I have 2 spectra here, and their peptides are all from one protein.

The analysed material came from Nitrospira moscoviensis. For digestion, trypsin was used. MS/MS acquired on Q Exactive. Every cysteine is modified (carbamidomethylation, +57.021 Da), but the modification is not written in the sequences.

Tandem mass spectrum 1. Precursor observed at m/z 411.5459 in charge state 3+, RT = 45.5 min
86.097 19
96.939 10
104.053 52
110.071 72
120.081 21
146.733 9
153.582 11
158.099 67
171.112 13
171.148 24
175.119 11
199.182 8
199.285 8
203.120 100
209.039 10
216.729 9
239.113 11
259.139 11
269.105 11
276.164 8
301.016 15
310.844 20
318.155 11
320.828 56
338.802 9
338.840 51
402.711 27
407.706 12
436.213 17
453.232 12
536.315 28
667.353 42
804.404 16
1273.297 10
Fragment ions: 203.120 is a2, 110.071 is imm. H, 104.053 is imm. M, 667.353 is y5, 536.315 is y4, 402.711 is y6 2+, 120.081 is imm. F, 86.097 is imm. L/I, 804.404 is y6, 453.232 is y7 2+, 175.119 is y1, 259.139 is y2-NH3, 239.113 is internal-TH, 269.105 is internal-HM, 276.164 is y2
Top candidate: MVPTHMFLTR
Confidence in the match: 99%

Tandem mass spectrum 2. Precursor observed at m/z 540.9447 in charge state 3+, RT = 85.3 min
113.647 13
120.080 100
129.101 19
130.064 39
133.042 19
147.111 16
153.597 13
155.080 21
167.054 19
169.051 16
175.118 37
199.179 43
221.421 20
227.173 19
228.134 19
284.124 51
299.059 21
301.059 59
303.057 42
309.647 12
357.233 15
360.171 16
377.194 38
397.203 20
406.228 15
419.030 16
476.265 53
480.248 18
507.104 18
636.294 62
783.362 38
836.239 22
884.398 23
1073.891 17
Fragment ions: 120.080 is imm. F, 636.294 is y5, 476.265 is y4, 284.124 is internal-PGE, 199.179 is a2, 783.362 is y6, 377.194 is y3, 175.118 is y1, 884.398 is y7, 155.080 is internal-PG, 397.203 is internal-PGEI, 228.134 is internal-LN, 133.042 is imm. C(cam), 227.173 is b2, 360.171 is y3-NH3
Top candidate: LLNPGEITFCVMAR
Confidence in the match: 99%

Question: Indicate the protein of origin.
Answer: Pyruvoyl-dependent arginine decarboxylase AaxB (pdaD, A0A0K2GIA2).

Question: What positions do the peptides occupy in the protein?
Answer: MVPTHMFLTR (1-10), LLNPGEITFCVMAR (58-71).

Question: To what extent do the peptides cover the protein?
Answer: Residues covered: 24; residues in the protein: 189; coverage: 13%.